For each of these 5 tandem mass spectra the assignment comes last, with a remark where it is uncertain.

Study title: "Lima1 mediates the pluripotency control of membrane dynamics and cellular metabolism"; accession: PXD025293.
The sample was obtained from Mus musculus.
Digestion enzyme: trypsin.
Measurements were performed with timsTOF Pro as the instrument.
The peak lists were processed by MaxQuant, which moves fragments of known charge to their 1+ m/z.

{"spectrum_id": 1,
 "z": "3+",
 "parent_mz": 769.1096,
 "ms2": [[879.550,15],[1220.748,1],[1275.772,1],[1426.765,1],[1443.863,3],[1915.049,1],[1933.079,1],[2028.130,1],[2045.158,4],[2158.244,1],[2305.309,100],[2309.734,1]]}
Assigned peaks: 879.550 is y8, 1220.748 is y11 +IID, 2045.158 is y19, 2158.244 is y20 +I, 1426.765 is b13, 1915.049 is y18-NH3, 2028.130 is y19-NH3, 2305.309 is parent
Plausible peptides:
1. FIIGATNRPDIIDPAILRPGR (confidence 0.60)

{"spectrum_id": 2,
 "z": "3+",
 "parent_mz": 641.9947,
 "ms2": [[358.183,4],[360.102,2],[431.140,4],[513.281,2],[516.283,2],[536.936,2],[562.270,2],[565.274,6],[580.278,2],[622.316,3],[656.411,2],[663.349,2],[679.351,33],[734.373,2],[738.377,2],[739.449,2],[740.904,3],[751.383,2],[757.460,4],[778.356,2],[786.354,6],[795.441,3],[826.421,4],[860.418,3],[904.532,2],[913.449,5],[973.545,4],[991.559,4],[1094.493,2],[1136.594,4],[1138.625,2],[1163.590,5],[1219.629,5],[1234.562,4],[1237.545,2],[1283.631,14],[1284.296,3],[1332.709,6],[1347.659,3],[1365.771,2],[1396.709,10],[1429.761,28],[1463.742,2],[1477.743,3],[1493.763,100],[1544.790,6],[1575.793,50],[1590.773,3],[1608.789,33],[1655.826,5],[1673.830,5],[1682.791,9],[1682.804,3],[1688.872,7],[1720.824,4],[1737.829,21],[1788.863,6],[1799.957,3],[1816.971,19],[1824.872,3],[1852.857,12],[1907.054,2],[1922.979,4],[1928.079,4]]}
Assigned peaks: 513.281 is y4, 786.354 is y6 +P(+15.99)C(+57.02), 1682.804 is y14, 656.411 is b6, 757.460 is b7 +T, 904.532 is b8 +F, 991.559 is b9 +S, 1138.625 is b10 +F, 739.449 is b7-H2O, 973.545 is b9-H2O
Plausible peptides:
1. KLPLGFTFSFP(+15.99)C(+57.02)HQTK (confidence 0.35)

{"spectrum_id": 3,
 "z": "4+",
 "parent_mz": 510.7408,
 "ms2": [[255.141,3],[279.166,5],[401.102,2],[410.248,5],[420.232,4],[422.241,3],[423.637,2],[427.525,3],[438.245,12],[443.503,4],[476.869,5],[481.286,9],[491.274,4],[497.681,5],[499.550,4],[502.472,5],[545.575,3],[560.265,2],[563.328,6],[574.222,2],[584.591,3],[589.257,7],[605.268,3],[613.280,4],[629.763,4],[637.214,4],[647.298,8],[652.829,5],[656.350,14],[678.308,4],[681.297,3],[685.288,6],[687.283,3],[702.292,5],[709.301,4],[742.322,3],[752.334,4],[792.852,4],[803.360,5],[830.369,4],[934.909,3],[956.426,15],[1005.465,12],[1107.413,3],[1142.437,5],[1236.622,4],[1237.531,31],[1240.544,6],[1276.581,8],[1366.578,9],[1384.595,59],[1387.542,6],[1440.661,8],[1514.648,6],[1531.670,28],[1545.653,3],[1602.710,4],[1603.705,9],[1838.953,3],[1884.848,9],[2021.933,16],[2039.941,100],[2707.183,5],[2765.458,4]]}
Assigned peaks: 563.328 is y4, 1237.531 is y9, 1384.595 is y10 +F, 1531.670 is y11 +F, 1602.710 is y12 +A, 438.245 is b4, 255.141 is b5++ +A, 656.350 is b6 +F, 1107.413 is y8-NH3, 1366.578 is y10-H2O, 1514.648 is y11-NH3, 792.852 is y12-H2O++, 420.232 is b4-H2O, 491.274 is b5-H2O, 410.248 is a4, 2039.941 is parent
Plausible peptides:
1. RPPSAFFLFC(+57.02)SEYRPK with a calcium ion in place of two protons (+37.947 Da); the site is not settled (confidence 0.40)

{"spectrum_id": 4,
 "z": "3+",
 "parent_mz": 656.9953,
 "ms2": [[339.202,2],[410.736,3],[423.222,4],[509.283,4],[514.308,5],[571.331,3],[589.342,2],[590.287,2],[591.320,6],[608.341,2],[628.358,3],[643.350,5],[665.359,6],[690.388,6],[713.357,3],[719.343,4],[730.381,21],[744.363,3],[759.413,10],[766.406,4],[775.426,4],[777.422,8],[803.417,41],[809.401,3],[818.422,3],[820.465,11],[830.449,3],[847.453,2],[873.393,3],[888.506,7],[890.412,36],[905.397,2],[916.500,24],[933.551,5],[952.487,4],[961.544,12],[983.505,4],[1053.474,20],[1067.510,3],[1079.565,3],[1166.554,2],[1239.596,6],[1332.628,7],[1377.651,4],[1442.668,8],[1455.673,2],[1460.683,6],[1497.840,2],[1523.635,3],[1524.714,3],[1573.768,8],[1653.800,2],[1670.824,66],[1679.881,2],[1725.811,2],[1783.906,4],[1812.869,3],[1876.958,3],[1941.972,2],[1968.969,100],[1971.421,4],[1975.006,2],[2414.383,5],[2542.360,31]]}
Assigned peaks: no ion series assigned
Plausible peptides: unassigned

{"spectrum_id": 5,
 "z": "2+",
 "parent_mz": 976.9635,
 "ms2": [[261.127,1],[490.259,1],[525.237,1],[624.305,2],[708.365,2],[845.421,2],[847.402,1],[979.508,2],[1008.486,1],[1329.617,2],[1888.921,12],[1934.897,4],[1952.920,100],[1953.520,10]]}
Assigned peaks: 490.259 is y5, 708.365 is y7 +AF, 845.421 is y8 +H, 1008.486 is y9 +Y, 1329.617 is y12 +SSF, 261.127 is b2 +IM(+15.99), 525.237 is b4 +TY, 624.305 is b5 +V, 1952.920 is parent
Plausible peptides:
1. IM(+15.99)TYVSSFYHAFSGAQK (confidence 0.90)